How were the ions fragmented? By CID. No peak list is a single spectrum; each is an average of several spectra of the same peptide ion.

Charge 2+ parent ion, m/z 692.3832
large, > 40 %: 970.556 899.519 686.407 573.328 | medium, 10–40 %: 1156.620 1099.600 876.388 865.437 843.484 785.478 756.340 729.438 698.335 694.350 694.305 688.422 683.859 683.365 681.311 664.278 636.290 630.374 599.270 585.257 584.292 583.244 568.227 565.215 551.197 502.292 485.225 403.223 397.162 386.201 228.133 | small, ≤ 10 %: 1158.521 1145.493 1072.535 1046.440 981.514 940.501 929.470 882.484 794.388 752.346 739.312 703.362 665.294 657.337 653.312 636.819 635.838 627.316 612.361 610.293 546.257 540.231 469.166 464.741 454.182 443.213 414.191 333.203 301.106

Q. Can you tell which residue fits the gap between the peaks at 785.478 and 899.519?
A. Observed 114.041, residue mass 114.043, matched to asparagine (N).

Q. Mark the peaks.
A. 403.223: y4, 502.292: y5 +V, 573.328: y6 +A, 686.407: y7 +I, 785.478: y8 +V, 899.519: y9 +N, 970.556: y10 +A, 1099.600: y11 +E, 1156.620: y12 +G, 635.838: y13(2+) +N, 228.133: b2 +IN, 414.191: b4 +GE, 485.225: b5 +A, 599.270: b6 +N, 698.335: b7 +V, 981.514: b10 +IAV, 386.201: y4-NH3, 627.316: y13-NH3(2+), 397.162: b4-NH3, 681.311: b7-NH3, 794.388: b8-NH3, 865.437: b9-NH3, 683.365: precursor-H2O(2+), 683.859: precursor-NH3(2+), 301.106: internal NGE

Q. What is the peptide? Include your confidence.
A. INGEANVIAVNAAK [confident]

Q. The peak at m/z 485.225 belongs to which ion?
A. The ion at m/z 485.225 is b5, corresponding to the first 5 residues (INGEA), charge 1+.

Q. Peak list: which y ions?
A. y4, y5, y6, y7, y8, y9, y10, y11, y12 and y13.

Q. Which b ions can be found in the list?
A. b2, b4, b5, b6, b7 and b10.